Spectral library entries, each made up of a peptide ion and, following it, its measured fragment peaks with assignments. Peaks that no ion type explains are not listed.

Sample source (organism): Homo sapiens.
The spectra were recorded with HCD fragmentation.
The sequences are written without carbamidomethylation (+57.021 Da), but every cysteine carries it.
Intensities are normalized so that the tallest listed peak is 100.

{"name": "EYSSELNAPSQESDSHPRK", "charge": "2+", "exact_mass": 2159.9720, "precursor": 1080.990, "mz": [110.072, 136.076, 265.119, 400.267, 537.328, 578.207, 596.221, 624.360, 634.305, 739.386, 783.383, 826.407, 876.373, 894.374, 934.938, 955.456, 1016.490, 1071.996, 1072.487, 1250.572, 1267.605, 1338.648, 1452.687, 1565.747], "intensity": [14, 10, 10, 48, 5, 12, 6, 33, 10, 5, 16, 16, 11, 19, 13, 12, 11, 50, 76, 10, 100, 33, 36, 12], "ion": ["imm. H", "imm. Y", "a2", "y3", "y4", "b5-H2O", "b5", "y5", "y11 2+", "y6", "y14 2+", "y7", "b8-H2O", "b8", "y17 2+", "y8", "y18 2+", "precursor-H2O 2+", "precursor-NH3 2+", "y11-NH3", "y11", "y12", "y13", "y14"]}
Conf.: confident, 99%

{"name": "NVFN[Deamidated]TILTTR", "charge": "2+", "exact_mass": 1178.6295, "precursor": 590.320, "mz": [120.081, 175.119, 186.124, 197.129, 199.180, 214.119, 215.139, 227.175, 361.187, 377.214, 490.298, 603.383, 704.430, 819.457, 948.518, 949.521, 966.526, 1065.591], "intensity": [39, 9, 100, 4, 18, 28, 3, 17, 6, 4, 8, 10, 23, 44, 4, 4, 81, 3], "ion": ["imm. F", "y1", "a2", "int. TI-H2O", "int. IL-CO", "b2", "int. TI", "int. IL", "b3", "y3", "y4", "y5", "y6", "y7", "y8-H2O", "y8-H2O M+1", "y8", "y9"]}
Conf.: confident, 99%